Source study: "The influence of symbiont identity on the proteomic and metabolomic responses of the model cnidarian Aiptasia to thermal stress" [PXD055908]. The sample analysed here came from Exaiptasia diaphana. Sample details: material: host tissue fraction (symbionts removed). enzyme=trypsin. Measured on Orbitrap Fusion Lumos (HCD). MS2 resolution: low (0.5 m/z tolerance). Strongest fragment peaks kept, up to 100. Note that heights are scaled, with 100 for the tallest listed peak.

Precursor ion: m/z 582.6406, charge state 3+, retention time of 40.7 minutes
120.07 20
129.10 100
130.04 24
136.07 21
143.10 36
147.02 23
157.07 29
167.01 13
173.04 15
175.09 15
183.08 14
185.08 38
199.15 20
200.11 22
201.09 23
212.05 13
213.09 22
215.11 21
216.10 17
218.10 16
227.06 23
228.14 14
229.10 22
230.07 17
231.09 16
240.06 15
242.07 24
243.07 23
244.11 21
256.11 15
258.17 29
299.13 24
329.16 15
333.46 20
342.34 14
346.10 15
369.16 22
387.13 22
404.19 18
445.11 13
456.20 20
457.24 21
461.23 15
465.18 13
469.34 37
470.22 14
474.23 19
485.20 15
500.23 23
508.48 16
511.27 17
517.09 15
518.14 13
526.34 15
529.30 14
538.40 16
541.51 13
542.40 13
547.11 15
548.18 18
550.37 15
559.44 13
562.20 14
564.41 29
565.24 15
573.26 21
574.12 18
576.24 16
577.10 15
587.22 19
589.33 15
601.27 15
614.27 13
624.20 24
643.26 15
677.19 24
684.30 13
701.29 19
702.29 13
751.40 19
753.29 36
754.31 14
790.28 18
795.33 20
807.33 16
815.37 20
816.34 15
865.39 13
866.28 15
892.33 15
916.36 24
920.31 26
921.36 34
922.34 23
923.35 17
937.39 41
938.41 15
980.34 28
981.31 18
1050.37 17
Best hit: (cam)-VTELTTQTNNLQQAK (85%)
Molecular formula: C72H124N22O28; Theoretical neutral mass: 1744.8955 Da; Precursor error: +2.5 ppm; Intensity explained: 28%; Backbone bonds with an ion: 12 of 14; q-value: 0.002; Measured neutral mass: 1744.900 Da; Stretches of unproven order: T6-Q7
Fragment matches: a1 or y1-H2O at 129.10, y1 at 147.02, b1 at 157.07, y2-H2O at 200.11, y2-NH3 at 201.09, y2 at 218.10, b2-H2O at 240.06, b2 at 258.17, y3-NH3 at 329.16, y3 at 346.10, b3-H2O at 369.16, b3 at 387.13, y4-H2O at 456.20, y4-NH3 or b8-H2O²⁺ at 457.24, y4 at 474.23, b4 at 500.23, y10²⁺ or a5 at 573.26, y5 at 587.22, b5 at 601.27, b6-H2O or y6-NH3 at 684.30, y6 or b12²⁺ at 701.29, y14²⁺ at 795.33, y7 at 815.37, y8 at 916.36